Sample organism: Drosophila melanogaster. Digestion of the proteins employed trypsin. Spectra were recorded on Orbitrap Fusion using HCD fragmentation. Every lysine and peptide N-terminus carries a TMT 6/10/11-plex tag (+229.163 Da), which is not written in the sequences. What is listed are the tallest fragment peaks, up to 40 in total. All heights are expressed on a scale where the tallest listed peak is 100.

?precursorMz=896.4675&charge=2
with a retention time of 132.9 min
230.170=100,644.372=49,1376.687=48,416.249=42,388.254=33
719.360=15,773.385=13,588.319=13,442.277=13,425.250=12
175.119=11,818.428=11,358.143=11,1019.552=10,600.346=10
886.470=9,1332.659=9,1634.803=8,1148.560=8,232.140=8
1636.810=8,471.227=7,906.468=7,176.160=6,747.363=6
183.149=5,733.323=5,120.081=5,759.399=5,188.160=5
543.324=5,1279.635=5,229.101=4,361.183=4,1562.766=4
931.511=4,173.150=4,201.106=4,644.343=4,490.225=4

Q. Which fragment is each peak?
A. 175.12 is y1 +R, 232.14 is y2 +G, 442.28 is y4 +PL, 543.32 is y5 +T, 644.37 is y6 +T, 759.40 is y7 +D, 906.47 is y8 +F, 1019.55 is y9 +L, 1279.64 is y11 +ME, 1376.69 is y12 +P, 416.25 is b1 +W, 644.34 is b3 +PM, 773.39 is b4 +E, 886.47 is b5 +L, 1148.56 is b7 +FD, 425.25 is y4-NH3, 1332.66 is b9-H2O, 388.25 is a1, 201.11 is internal PM-CO, 229.10 is internal PM, 358.14 is internal PME, 471.23 is internal PMEL, 733.32 is internal PMELFD, 120.08 is immonium F, 230.17 is tag ion

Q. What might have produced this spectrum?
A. WPMELFDTTPLGR
Probability: 99%

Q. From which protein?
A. ABC-type glutathione-S-conjugate transporter (MRP, Q7KTC8), residues 1075 to 1087; number of other genes with the same peptide: 1.

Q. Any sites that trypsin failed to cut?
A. No missed cleavages.

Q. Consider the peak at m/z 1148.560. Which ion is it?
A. You are looking at b7 at m/z 1148.560, which corresponds to the first 7 residues (WPMELFD), charge 1+.

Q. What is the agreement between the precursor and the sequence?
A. The error is -1.3 ppm relative to the theoretical m/z of 896.4687.